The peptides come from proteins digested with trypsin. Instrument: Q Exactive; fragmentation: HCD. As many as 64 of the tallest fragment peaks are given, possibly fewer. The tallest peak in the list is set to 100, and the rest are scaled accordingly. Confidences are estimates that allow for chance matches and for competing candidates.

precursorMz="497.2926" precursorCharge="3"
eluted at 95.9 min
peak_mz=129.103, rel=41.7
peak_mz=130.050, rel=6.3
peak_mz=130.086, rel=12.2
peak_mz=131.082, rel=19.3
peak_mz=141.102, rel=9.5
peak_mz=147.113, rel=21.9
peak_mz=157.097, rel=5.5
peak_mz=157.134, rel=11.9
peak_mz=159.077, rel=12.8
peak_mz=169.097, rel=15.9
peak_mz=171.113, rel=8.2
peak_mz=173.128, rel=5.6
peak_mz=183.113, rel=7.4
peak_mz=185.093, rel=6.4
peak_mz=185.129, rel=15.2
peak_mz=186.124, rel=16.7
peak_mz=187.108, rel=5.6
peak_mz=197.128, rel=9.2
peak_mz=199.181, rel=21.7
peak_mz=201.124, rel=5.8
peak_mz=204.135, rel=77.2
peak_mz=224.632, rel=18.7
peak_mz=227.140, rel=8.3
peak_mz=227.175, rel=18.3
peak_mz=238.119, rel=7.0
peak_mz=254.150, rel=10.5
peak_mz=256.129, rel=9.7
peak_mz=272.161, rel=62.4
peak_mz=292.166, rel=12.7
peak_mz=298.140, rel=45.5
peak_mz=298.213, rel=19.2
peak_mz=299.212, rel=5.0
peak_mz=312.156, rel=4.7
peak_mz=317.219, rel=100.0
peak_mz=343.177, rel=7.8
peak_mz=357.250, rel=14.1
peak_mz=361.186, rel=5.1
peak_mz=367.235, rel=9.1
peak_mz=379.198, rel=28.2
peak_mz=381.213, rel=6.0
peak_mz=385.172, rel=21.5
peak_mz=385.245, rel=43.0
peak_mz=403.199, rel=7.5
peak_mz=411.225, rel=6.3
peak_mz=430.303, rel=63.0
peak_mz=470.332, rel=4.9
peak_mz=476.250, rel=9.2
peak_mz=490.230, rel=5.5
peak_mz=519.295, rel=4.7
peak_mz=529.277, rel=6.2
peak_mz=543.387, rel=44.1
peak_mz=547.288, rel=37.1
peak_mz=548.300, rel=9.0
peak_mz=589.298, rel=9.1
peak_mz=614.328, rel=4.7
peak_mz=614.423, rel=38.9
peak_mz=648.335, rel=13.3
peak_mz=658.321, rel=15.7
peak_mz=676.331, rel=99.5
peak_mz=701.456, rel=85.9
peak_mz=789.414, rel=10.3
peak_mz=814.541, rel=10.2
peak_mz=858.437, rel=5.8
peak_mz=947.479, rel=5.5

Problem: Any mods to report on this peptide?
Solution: Negative.

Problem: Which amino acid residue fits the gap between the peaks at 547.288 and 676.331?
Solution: Gap 129.043: glutamate (E), residue mass 129.043.

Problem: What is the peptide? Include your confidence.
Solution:
1. KYSPAEISAIILGK 0.99

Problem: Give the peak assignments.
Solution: 147.113 y1 +K, 204.135 y2 +G, 317.219 y3 +L, 430.303 y4 +I, 543.387 y5 +I, 614.423 y6 +A, 701.456 y7 +S, 814.541 y8 +I, 292.166 b2 +KY, 379.198 b3 +S, 476.250 b4 +P, 547.288 b5 +A, 676.331 b6 +E, 789.414 b7 +I, 947.479 b9 +SA, 129.103 y1-H2O, 130.086 y1-NH3, 186.124 y2-H2O, 187.108 y2-NH3, 361.186 b3-H2O, 529.277 b5-H2O, 658.321 b6-H2O, 858.437 b8-H2O, 519.295 a5, 648.335 a6, 131.082 SA-CO internal, 141.102 PA-CO internal, 157.097 SP-CO internal, 157.134 AI-CO internal, 159.077 SA internal, 169.097 PA internal, 171.113 LG internal, 173.128 IS-CO internal, 183.113 IS-H2O internal, 185.093 SP internal, 185.129 AI internal, 199.181 II-CO internal, 201.124 IS internal, 227.175 II internal, 238.119 SPA-H2O internal, 254.150 ISA-H2O internal, 256.129 SPA internal, 272.161 ISA internal, 298.140 PAE internal, 298.213 AII internal, 385.172 SPAE internal, 385.245 ISAI internal, 411.225 PAEI internal

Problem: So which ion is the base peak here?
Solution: Assignment for m/z 317.219: y3, i.e. the last 3 residues (LGK), charge 1+.

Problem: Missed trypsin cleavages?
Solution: After K1; 1 in total.

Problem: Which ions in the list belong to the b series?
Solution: b2, b3, b4, b5, b6, b7 and b9.